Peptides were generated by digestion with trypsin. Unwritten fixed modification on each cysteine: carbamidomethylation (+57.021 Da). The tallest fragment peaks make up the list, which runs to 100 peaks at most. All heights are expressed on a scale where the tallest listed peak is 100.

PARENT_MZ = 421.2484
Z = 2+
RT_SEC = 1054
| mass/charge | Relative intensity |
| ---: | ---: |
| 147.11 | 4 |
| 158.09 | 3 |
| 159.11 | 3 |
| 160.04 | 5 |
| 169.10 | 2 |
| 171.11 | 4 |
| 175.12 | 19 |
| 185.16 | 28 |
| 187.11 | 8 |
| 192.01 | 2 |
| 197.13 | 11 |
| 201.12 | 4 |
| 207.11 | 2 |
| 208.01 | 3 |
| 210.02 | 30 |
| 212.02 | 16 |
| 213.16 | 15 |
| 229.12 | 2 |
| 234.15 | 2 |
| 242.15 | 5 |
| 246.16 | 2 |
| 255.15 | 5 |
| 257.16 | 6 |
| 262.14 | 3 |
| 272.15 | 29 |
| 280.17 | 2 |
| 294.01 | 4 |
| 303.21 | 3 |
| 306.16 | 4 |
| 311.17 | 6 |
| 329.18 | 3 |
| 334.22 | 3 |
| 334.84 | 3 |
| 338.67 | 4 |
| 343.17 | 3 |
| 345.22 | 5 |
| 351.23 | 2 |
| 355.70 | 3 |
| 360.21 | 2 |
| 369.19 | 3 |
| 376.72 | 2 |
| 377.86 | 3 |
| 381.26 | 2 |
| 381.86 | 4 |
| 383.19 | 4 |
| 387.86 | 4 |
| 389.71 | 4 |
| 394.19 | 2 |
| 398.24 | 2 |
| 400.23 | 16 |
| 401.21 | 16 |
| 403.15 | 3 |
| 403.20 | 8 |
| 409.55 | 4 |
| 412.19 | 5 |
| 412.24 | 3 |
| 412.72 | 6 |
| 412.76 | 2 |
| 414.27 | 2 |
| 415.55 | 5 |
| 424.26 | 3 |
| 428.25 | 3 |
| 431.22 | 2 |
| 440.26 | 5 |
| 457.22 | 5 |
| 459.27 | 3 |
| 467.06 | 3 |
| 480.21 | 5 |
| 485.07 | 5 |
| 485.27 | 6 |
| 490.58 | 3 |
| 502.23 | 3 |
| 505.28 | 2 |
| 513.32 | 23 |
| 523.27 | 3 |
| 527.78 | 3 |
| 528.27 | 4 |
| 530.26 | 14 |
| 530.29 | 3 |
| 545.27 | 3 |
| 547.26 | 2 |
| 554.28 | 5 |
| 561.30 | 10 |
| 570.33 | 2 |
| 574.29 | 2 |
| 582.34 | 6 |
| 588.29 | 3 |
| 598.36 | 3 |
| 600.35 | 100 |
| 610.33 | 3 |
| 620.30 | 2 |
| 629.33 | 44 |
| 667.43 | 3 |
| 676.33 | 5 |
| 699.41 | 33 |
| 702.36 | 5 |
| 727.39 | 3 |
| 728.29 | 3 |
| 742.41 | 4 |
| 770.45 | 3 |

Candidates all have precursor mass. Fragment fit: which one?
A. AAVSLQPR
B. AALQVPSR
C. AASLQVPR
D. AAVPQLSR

AAVSLQPR, choice A. Series b and y, matched ions: 10 for A, 3 for B, 4 for C and 5 for D.

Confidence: 0.99
Annotated peaks:
m/z 158.09: y1-NH3
m/z 175.12: y1
m/z 242.15: b3
m/z 255.15: y2-NH3
m/z 257.16: y4++
m/z 311.17: b4-H2O
m/z 329.18: b4
m/z 376.72: y7-H2O++
m/z 400.23: y3
m/z 412.24: parent-H2O++
m/z 424.26: b5-H2O
m/z 428.25: int. VSLQ
m/z 513.32: y4
m/z 570.33: b6
m/z 582.34: y5-H2O
m/z 600.35: y5
m/z 699.41: y6
m/z 770.45: y7